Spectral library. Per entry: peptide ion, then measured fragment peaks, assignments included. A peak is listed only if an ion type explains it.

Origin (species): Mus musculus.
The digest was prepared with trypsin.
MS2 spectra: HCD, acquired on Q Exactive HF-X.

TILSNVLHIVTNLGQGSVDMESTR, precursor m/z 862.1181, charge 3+
186.088	10	int(GQ)
187.144	97	a2
197.129	7	b2-H2O
200.140	10	int(NL-CO)
201.123	8	int(LS)
215.139	57	b2
216.099	17	int(TN)
228.135	9	int(NL)
328.222	8	b3
363.199	18	y3
492.238	10	y4
546.243	8	y10-H2O++
587.348	7	b11-H2O++
623.280	37	y5
644.380	8	b12-H2O++
738.308	53	y6
837.375	29	y7
878.511	17	b8
924.403	29	y8
981.430	100	y9
991.596	22	b9
1073.632	9	b10-NH3
1090.662	29	b10
1109.486	21	y10
1166.511	75	y11
1279.601	6	y12
1287.742	8	b12-H2O
1305.751	20	b12
1393.628	6	y13
1418.837	10	b13
1475.860	9	b14
1494.699	14	y14
1593.758	8	y15
Est. probability: 99%

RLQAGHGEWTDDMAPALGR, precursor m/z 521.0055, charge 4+
159.092	11	immonium W
169.097	12	int(AP)
175.119	23	y1
257.161	37	y5++
345.224	16	y3
398.250	5	b3
416.262	30	y4
425.220	21	b8++
513.315	100	y5
626.304	22	b11++
663.370	15	b6
683.810	90	b12++
849.432	16	b8
1035.514	2	b9
1366.621	2	b12
Est. probability: 98%

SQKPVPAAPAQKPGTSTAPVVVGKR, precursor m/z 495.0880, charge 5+
175.119	22	y1
186.124	6	int(GK)
197.129	21	int(PV)
216.099	18	b2
230.156	7	y4++
240.134	28	int(PAA)
297.156	19	int(PAQ)
354.706	12	b7++
360.235	36	y3
377.751	50	y7++
459.304	53	y4
540.316	27	b5
558.373	61	y5
564.997	25	y17+++
565.332	29	y17+++ M+1
634.871	22	y13++
657.440	22	y6
708.406	31	b7
754.496	100	y7
779.443	21	b8
825.533	10	y8
846.996	7	y17++
926.578	5	y9
1013.611	5	y10
1171.675	3	y12
1268.738	12	y13
Est. probability: 99%

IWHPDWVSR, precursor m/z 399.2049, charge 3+
86.097	100	immonium L/I
110.072	28	immonium H
159.092	24	immonium W
175.119	14	y1
213.087	5	int(PD)
235.120	3	int(HP)
262.151	13	y2
296.150	8	int(WH-CO)
324.145	50	int(WH)
361.219	10	y3
380.192	5	y6++
437.228	7	b3
439.716	3	y7-H2O++
448.721	7	y7++
533.249	7	y8-NH3++
547.298	21	y4
649.313	2	b5
662.325	8	y5
742.354	2	y6-NH3
759.377	62	y6
Est. probability: 99%

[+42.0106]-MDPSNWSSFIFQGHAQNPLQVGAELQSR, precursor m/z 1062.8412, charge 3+
228.135	9	int(QV)
262.151	11	y2
281.125	31	int(PSN-H2O)
289.086	8	b2
299.136	38	int(PSN)
300.121	6	int(DPS)
301.129	5	int(NW)
339.204	11	int(PLQ)
390.210	11	y3
414.162	14	int(DPSN)
455.158	6	b4-H2O
503.295	20	y4
569.202	11	b5-H2O
572.245	10	int(PSNWS)
587.215	7	b5
599.335	9	y11++
632.338	13	y5
703.376	13	y6
760.396	100	y7
773.292	39	b6
824.435	10	y15++
852.943	15	y16++
859.465	62	y8
987.526	47	y9
990.511	34	y18++
1047.050	17	y19++
1164.109	30	y21++
1197.663	78	y11
1207.611	63	y22++
1300.652	26	y23++
1311.707	33	y12
1439.763	21	y13
1510.807	23	y14
1647.854	6	y15
1704.875	14	y16
1832.932	4	y17
1980.017	5	y18
Est. probability: 99%

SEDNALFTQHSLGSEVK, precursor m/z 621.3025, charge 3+
129.102	85	y1-H2O
147.113	51	y1
189.087	100	a2
201.123	18	int(SL)
217.082	61	b2
230.078	27	int(DN)
246.181	32	y2
301.114	40	int(DNA)
332.109	15	b3
414.195	10	int(DNAL)
428.731	13	y8++
517.186	12	b5
519.272	21	y5
543.286	19	y10++
616.818	32	y11++
673.359	31	y12++
708.877	21	y13++
719.394	39	y7
823.413	21	y15++
856.450	36	y8
967.484	9	y9-NH3
1085.562	28	y10
1215.607	5	y11-NH3
1232.625	26	y11
Est. probability: 99%